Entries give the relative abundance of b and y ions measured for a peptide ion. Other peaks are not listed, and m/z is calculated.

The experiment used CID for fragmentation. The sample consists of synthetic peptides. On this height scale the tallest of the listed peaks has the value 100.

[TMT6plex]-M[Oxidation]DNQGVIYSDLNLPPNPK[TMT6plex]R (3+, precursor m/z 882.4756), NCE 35
	(639.398 100) [y9^2]
	(937.578 50) [y6]
	(840.525 40) [y5]
	(1077.597 40) [y17^2]
	(469.293 30) [y6^2]
	(821.959 20) [y12^2]
	(956.546 20) [y15^2]
	(1003.508 20) [b7]
	(1135.111 20) [y18^2]
	(1236.154 20) [b18^2]
	(1368.630 20) [b10]
	(492.233 10) [b2]
	(696.912 10) [y10^2]
	(734.334 10) [b4]
	(740.428 10) [y11^2]
	(890.424 10) [b6]
	(928.036 10) [y14^2]

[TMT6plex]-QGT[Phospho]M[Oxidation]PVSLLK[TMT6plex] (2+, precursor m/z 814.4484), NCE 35
	(1032.632 100) [y7]
	(885.597 96) [y6]
	(376.276 54) [y1]
	(788.544 32) [y5]
	(689.476 31) [y4]
	(743.300 31) [b4]
	(1252.621 26) [b9]
	(489.360 24) [y2]
	(596.264 18) [b3]
	(415.250 9) [b2]
	(602.444 9) [y3]
	(607.327 9) [y8^2]
	(358.229 8) [b1]
	(939.421 8) [b6]
	(1213.646 7) [y8]
	(1270.668 7) [y9]
	(516.820 6) [y7^2]
	(1139.537 3) [b8]
	(840.352 2) [b5]
	(1026.453 2) [b7]

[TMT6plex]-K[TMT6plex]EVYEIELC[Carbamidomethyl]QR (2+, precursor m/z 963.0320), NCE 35
	(1349.772 100) [b7]
	(576.292 85) [y4]
	(1107.645 80) [b5]
	(818.419 65) [y6]
	(675.389 60) [b7^2]
	(1338.636 60) [y10]
	(1209.593 55) [y9]
	(716.471 52) [b2]
	(587.428 45) [b1]
	(1110.525 45) [y8]
	(1220.729 38) [b6]
	(815.539 32) [b3]
	(1462.856 32) [b8]
	(875.976 30) [b10^2]
	(1750.945 27) [b10]
	(705.335 25) [y5]
	(731.932 25) [b8^2]
	(978.602 25) [b4]
	(554.326 22) [b5^2]
	(947.461 18) [y7]
	(610.868 15) [b6^2]
	(811.947 12) [b9^2]
	(463.208 8) [y3]
	(1622.886 8) [b9]
	(303.178 5) [y2]
	(474.234 5) [y7^2]

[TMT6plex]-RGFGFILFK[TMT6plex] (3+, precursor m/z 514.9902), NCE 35
	(523.344 100) [y2]
	(454.271 94) [b6^2]
	(376.276 82) [y1]
	(636.428 78) [y3]
	(397.729 46) [b5^2]
	(584.347 34) [b8^2]
	(907.535 24) [b6]
	(794.451 18) [b5]
	(443.293 16) [b2]
	(386.271 14) [b1]
	(448.794 8) [y5^2]
	(477.305 8) [y6^2]
	(262.176 6) [y2^2]
	(324.195 6) [b4^2]
	(375.260 6) [y4^2]
	(749.512 6) [y4]
	(1020.619 6) [b7]
	(318.718 4) [y3^2]
	(550.839 4) [y7^2]
	(579.350 4) [y8^2]
	(590.361 4) [b3]
	(647.383 4) [b4]
	(295.684 2) [b3^2]

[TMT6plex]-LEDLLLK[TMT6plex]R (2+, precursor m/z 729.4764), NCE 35
	(587.324 100) [b3]
	(871.629 94) [y5]
	(700.408 37) [b4]
	(436.318 36) [y5^2]
	(472.297 23) [b2]
	(642.421 21) [b7^2]
	(1283.834 20) [b7]
	(986.656 19) [y6]
	(493.832 17) [y6^2]
	(1115.699 16) [y7]
	(813.492 14) [b5]
	(343.254 12) [b1]
	(926.576 12) [b6]
	(758.545 8) [y4]
	(645.461 7) [y3]
	(532.377 6) [y2]
	(558.353 2) [y7^2]

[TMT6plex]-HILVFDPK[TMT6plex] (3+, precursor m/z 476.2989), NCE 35
	(346.736 100) [b4^2]
	(237.168 68) [y2^2]
	(593.397 58) [b3]
	(420.271 54) [b5^2]
	(376.276 50) [y1]
	(588.355 43) [y3]
	(692.466 39) [b4]
	(297.202 36) [b3^2]
	(368.216 24) [y4^2]
	(473.328 23) [y2]
	(735.424 21) [y4]
	(294.681 16) [y3^2]
	(367.229 16) [b1]
	(954.561 15) [b6]
	(417.750 11) [y5^2]
	(526.311 8) [b7^2]
	(480.313 7) [b2]
	(839.534 5) [b5]
	(834.492 4) [y5]
	(240.660 2) [b2^2]
	(188.642 1) [y1^2]